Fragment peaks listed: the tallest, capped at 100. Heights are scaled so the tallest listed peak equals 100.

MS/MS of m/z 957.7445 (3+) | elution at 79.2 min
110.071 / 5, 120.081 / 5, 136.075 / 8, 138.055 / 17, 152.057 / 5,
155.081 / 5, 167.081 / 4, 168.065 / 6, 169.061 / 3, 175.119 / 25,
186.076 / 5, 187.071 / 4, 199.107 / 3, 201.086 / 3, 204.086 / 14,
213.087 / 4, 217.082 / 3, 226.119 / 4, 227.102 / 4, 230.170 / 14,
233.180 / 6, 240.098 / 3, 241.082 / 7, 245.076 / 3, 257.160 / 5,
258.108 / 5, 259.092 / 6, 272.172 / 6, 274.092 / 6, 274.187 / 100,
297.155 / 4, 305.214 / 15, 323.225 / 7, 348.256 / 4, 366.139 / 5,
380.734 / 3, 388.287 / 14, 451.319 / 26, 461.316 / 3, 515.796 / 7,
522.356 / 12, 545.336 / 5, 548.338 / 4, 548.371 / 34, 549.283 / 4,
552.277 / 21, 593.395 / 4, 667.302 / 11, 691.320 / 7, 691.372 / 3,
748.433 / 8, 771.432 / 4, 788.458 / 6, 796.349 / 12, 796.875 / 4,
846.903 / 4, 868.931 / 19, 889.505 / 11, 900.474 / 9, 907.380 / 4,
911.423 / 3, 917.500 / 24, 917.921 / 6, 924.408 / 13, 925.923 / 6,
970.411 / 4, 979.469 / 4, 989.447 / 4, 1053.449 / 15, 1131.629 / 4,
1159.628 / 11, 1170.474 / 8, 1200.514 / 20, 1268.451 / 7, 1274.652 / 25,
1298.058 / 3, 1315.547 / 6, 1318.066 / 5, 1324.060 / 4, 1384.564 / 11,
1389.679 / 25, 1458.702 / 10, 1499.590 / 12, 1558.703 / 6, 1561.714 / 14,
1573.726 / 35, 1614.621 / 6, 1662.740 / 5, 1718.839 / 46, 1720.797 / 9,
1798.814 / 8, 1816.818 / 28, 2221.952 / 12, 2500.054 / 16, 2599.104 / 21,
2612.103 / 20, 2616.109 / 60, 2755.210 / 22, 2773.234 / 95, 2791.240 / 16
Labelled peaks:
| m/z | ion |
|---|---|
| 274.187 | y2 |
| 1573.726 | b11-H3PO4 |
| 175.119 | y1 |
| 1389.679 | b9 |
| 1274.652 | b8 |
| 917.500 | b5 |
| 2599.104 | b19-H3PO4 |
| 552.277 | y4 |
| 1200.514 | y9 |
| 2500.054 | b18-H3PO4 |
| 1053.449 | y8 |
| 305.214 | cleaved tag |
| 924.408 | y7 |
| 796.349 | y6 |
| 2221.952 | b16-H3PO4 |
| 1499.590 | y12-H3PO4 |
| 1159.628 | b7 |
| 667.302 | y5 |
| 889.505 | a5 |
| 1384.564 | y11-H3PO4 |
| 1458.702 | b10-H3PO4 |
| 900.474 | b5-NH3 |
| 1720.797 | b12-H3PO4 |
| 136.075 | imm Y |
| 515.796 | b6++ |
| 241.082 | int(EE-H2O) |
| 259.092 | int(EE) |
| 788.458 | b4 |
| 1614.621 | y13-H3PO4 |
| 1315.547 | y10 |
| 120.081 | imm F |
| 545.336 | b2-NH3 |
| 258.108 | int(EQ) |
| 257.160 | y2-NH3 |
| 1131.629 | a7 |
| 227.102 | int(PE) |
| 989.447 | b14-H3PO4++ |
| 907.380 | y7-NH3 |
| 771.432 | b4-NH3 |
| 245.076 | int(ED) |
| 461.316 | b1 |
| 217.082 | int(ED-CO) |
| 199.107 | int(TP) |
| 240.098 | int(EQ-H2O) |
Match: [+304.2071]-RTPEELEDDS[+79.9663]DFEQEDYDVR (0.99)
Modified residues: a TMTpro tag on the N-terminus and phosphorylation on S10
Calculated monoisotopic mass: 2870.2092 Da
Precursor error: +0.9 ppm
Share of listed intensity explained: 47%
Bond coverage: 16 of 19
Peptide ends: one end was not made by the enzyme
Order taken from the database: T2-E4, Y17-D18

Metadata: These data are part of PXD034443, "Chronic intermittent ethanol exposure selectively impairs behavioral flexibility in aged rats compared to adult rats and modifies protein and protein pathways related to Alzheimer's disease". Organism of origin: Rattus norvegicus. Experimental condition: material: hippocampus; time: aged (70 weeks old at start); extract: phosphopeptide enrichment; tmt mix: ethanol gavage and water gavage rats; fraction: 11. Proteolysis: trypsin. The data come from Q Exactive HF.